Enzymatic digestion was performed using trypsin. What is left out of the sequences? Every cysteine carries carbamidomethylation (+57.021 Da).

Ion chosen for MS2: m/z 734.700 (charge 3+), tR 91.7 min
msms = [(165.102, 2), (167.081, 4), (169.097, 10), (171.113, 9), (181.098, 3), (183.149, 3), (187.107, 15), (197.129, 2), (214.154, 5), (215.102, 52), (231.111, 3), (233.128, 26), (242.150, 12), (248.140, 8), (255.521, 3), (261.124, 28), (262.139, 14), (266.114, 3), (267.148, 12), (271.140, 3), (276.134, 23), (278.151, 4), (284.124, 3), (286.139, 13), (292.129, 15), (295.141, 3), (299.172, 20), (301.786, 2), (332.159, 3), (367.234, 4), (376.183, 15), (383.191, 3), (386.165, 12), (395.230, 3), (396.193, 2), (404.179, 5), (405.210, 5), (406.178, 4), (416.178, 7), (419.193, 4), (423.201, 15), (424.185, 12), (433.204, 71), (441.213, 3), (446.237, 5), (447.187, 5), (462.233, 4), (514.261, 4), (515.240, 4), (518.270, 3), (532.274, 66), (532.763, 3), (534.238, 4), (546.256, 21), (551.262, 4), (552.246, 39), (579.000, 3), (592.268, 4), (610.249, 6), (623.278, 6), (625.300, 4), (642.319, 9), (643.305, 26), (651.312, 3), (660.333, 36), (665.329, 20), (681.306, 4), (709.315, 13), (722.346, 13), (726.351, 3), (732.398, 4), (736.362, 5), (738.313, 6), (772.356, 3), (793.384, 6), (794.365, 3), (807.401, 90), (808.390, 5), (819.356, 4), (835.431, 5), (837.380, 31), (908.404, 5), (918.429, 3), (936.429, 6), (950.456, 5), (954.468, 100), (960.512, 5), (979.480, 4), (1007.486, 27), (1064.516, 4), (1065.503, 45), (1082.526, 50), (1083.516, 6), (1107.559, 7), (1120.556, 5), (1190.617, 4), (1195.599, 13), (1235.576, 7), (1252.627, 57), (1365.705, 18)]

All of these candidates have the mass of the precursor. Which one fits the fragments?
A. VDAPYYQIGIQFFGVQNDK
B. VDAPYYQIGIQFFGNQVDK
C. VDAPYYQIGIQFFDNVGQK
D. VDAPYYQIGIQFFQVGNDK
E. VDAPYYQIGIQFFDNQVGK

VDAPYYQIGIQFFQVGNDK (D). Matched b and y ions per candidate: 18 for A, 17 for B, 16 for C, 20 for D and 16 for E.

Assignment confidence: almost certain
Assigned peaks:
262.14,y2
376.18,y3
433.20,y4
532.27,y5
660.33,y6
807.40,y7
954.47,y8
1082.53,y9
1195.60,y10
1252.63,y11
1365.71,y12
215.10,b2
286.14,b3
383.19,b4
546.26,b5
709.32,b6
837.38,b7
950.46,b8
1007.49,b9
1120.56,b10
416.18,y4-NH3
514.26,y5-H2O
515.24,y5-NH3
642.32,y6-H2O
643.31,y6-NH3
1064.52,y9-H2O
1065.50,y9-NH3
532.76,y9-H2O++
819.36,b7-H2O
187.11,a2
169.10,int. AP
171.11,int. IG
214.15,int. QI-CO
233.13,int. PY-CO
242.15,int. QI
248.14,int. QF-CO
261.12,int. PY
267.15,int. FF-CO
271.14,int. VGN
276.13,int. QF
284.12,int. DAP
292.13,int. YQ
295.14,int. FF
299.17,int. QIG
332.16,int. APY
386.17,int. VGND
405.21,int. YQI
423.20,int. QFF
424.19,int. PYY
446.24,int. GIQF
447.19,int. DAPY
462.23,int. YQIG
551.26,int. QFFQ
552.25,int. PYYQ
665.33,int. PYYQI
722.35,int. PYYQIG